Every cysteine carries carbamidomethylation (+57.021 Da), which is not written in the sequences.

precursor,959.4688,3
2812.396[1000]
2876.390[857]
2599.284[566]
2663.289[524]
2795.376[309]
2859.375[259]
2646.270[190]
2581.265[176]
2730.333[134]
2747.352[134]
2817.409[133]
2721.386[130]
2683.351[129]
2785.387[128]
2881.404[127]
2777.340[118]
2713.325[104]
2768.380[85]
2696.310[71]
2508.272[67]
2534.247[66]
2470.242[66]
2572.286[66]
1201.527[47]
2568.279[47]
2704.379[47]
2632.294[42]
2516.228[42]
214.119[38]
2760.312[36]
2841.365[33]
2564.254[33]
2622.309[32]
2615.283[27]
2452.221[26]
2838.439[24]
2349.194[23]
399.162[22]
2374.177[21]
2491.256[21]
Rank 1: VNPQNKAARLQISM[Oxidation]CQKKAKEHNE plus a calcium ion in place of two protons (+37.947 Da), site not determined
Probability correct: 0.35
Fragment ions: 2876.390 = precursor, 2599.284 = y22-CH4SO, 2663.289 = y22, 2646.270 = y22-NH3, 2777.340 = y23, 2713.325 = y23-CH4SO, 214.119 = b2, 2760.312 = y23-NH3, 2615.283 = b22, 399.162 = y3, 2374.177 = y20-CH4SO

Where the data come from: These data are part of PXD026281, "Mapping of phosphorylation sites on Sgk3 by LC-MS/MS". Derived from Homo sapiens. The sample: strain: HEK 293T cells (expression host); material: purified recombinant Sgk3 protein; extract: GluC digest. Proteins were proteolysed with Glu-C. Measurements were performed with Q Exactive as the instrument. Fragment m/z values are singly charged equivalents where a charge could be assigned, and as recorded otherwise.